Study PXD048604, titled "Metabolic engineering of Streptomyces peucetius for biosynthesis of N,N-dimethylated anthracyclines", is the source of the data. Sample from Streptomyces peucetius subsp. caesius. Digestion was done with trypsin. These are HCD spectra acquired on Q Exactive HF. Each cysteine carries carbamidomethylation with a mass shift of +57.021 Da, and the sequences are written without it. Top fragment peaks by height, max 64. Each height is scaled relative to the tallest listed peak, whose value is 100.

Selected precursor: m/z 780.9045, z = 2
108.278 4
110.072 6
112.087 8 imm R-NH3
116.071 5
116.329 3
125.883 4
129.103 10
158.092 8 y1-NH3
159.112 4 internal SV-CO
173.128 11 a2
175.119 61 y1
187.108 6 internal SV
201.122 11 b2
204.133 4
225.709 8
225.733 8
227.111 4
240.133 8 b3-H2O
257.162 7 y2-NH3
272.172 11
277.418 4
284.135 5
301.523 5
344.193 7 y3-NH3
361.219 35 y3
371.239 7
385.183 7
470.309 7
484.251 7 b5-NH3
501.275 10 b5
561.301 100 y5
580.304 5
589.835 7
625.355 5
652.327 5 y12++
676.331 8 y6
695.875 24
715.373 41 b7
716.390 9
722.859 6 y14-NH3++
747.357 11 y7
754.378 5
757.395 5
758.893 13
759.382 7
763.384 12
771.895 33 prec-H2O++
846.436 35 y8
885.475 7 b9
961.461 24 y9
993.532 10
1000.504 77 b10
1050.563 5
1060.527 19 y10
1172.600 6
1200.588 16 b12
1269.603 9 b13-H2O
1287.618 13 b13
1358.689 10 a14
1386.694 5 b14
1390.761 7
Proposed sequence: VTGSRVDVADAESVR
Match confidence: 0.99
Error: +2.6 ppm | Share of listed intensity explained: 73% | Bonds covered: 11 of 14 | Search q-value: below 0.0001 | Order not fixed by the main ion series: V1-T2, S4-R5, A11-E12